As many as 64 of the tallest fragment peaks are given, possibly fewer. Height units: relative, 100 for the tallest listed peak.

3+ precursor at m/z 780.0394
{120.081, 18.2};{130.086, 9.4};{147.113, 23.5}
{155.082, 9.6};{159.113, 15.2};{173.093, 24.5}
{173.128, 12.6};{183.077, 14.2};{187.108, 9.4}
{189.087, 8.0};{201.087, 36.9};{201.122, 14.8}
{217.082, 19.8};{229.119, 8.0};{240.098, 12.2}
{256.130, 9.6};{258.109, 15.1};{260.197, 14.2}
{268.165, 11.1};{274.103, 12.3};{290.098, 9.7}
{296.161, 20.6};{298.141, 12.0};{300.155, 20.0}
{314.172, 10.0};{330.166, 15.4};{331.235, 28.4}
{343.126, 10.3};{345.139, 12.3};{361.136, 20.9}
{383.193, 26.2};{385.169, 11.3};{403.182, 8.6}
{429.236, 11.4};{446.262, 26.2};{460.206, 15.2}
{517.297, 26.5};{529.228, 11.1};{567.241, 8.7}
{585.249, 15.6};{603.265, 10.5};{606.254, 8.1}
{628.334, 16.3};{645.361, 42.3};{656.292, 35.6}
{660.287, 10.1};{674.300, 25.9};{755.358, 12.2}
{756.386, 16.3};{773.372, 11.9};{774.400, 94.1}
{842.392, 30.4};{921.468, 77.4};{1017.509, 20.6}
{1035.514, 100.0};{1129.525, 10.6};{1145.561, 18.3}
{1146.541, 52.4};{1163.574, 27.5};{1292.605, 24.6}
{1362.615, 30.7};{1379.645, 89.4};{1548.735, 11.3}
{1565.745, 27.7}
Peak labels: y1 (147.113); y2 (260.197); y3 (331.235); y4 (446.262); y5 (517.297); y6 (645.361); y7 (774.400); y8 (921.468); y9 (1035.514); y10 (1163.574); y11 (1292.605); y12 (1379.645); y14 (1565.745); b2 (201.087); b3 (314.172); b6 (603.265); b7 (674.300); b8 (773.372); y1-NH3 (130.086); y4-NH3 (429.236); y6-NH3 (628.334); y7-H2O (756.386); y9-H2O (1017.509); y10-H2O (1145.561); y10-NH3 (1146.541); y12-NH3 (1362.615); b2-H2O (183.077); b3-H2O (296.161); b4-H2O (383.193); b6-H2O (585.249); b7-H2O (656.292); b8-H2O (755.358); b9-H2O (842.392); a2 (173.093); internal VS-CO (159.113); internal LS-CO (173.128); internal VS (187.108); internal SE-CO (189.087); internal LS (201.122); internal SE (217.082); internal EQ-H2O (240.098); internal EQ (258.109); internal SDA (274.103); internal SSD (290.098); internal DAL (300.155); internal SEQ (345.139); internal SSDA (361.136); internal LSSD (403.182); immonium F (120.081)
Peptide matches:
* EALSSDAVSVSEQNFEQADALK | very strong, 99%
PTMs: none
Formula: C98H156N26O40
Theoretical neutral mass: 2337.0972 Da
Species: Trichoplusia ni
Measured neutral mass: 2337.096 Da
Order not fixed by the main ion series: E1-A2, S4-D6, S9-V10

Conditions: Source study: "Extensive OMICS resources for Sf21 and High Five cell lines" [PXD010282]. Species in the dataset: Spodoptera frugiperda and Trichoplusia ni. Sample conditions: strain: High Five; material: cells; extract: tryptic peptides, high pH reversed-phase prefractionated; method: MaxQuant Andromeda peak list, HCD FTMS. Peptides were produced with trypsin as the protease. Peaks come from MaxQuant's processed lists, in which most multiply charged fragments are given as 1+.